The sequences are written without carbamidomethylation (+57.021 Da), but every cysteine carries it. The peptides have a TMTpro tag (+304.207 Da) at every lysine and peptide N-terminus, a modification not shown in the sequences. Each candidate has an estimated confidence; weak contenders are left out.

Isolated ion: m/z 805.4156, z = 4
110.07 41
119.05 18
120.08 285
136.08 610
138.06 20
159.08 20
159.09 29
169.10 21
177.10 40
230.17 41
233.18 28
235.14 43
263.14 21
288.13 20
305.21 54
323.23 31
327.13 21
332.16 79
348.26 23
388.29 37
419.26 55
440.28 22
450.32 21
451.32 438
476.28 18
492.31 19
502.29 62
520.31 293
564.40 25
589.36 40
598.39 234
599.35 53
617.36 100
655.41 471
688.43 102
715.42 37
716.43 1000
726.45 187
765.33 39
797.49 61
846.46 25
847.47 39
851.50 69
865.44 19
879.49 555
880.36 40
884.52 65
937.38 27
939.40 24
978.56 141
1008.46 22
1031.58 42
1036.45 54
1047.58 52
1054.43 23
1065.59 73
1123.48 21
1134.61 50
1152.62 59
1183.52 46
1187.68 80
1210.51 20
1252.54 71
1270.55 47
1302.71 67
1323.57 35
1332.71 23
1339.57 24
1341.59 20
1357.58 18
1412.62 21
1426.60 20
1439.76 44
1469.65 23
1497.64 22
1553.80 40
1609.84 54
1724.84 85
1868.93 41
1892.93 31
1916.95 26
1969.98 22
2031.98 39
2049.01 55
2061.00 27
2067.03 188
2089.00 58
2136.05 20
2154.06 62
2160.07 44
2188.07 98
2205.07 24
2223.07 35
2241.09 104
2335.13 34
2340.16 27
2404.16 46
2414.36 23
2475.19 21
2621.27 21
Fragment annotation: 110.07 Imm-H | 120.08 Imm-F | 136.08 Imm-Y | 159.08 SA internal | 159.09 Imm-W | 235.14 VY-CO internal | 263.14 VY internal | 288.13 TW internal | 305.21 whole tag | 419.26 b(1) | 451.32 y(1) | 492.31 a(2) | 502.29 b(2)-H2O | 520.31 b(2) | 589.36 a(3) | 598.39 y(2) | 599.35 b(3)-H2O | 617.36 b(3) | 655.41 y(3) | 688.43 a(4) | 716.43 b(4) | 726.45 y(4) | 765.33 PTWENH internal | 797.49 y(5) | 851.50 a(5) | 879.49 b(5) | 884.52 y(6) | 978.56 b(6) | 1031.58 y(7) | 1047.58 b(7)-H2O | 1065.59 b(7) | 1134.61 b(8)-H2O | 1152.62 b(8) | 1187.68 y(9) | 1302.71 y(10) | 1332.71 b(10)-H2O | 1439.76 y(11) | 1553.80 y(12) | 1868.93 y(14) | 1916.95 b(14) | 1969.98 y(15) | 2031.98 b(15) | 2049.01 y(16)-H2O | 2061.00 a(16) | 2067.03 y(16) | 2089.00 b(16) | 2136.05 y(17)-H2O | 2154.06 y(17) | 2160.07 a(17) | 2188.07 b(17) | 2223.07 y(18)-H2O | 2241.09 y(18) | 2335.13 b(18) | 2340.16 y(19) | 2404.16 b(19)-H2O | 2475.19 b(20)-H2O | 2621.27 b(22)
Peptide matches:
- NTPVYVSSPTWENHN[+0.9840]GVFSAAGFK (99%)
PTMs: deamidation on N15 | Formula: C135[13C]14H218N32[15N]4O43 | Theoretical neutral mass: 3217.6330 Da | Mass error: +0.1 ppm | Share of listed intensity explained: 83% | Backbone bonds with an ion: 22 of 23 | From protein: Aspartate aminotransferase, cytoplasmic (Got1, P13221) | Location: 131-154 | Protein's organism: Rattus norvegicus | Precursor neutral mass: 3217.633 Da | Residues whose order the peaks leave open: W11-E12

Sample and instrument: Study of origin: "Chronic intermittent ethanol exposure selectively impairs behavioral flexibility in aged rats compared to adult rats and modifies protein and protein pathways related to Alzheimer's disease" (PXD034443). Species sampled: Rattus norvegicus. The sample: material: hippocampus; time: aged (70 weeks old at start); tmt mix: ethanol gavage and water gavage rats; fraction: 6. Enzyme used for proteolysis: trypsin. The mass spectrometer was Q Exactive HF.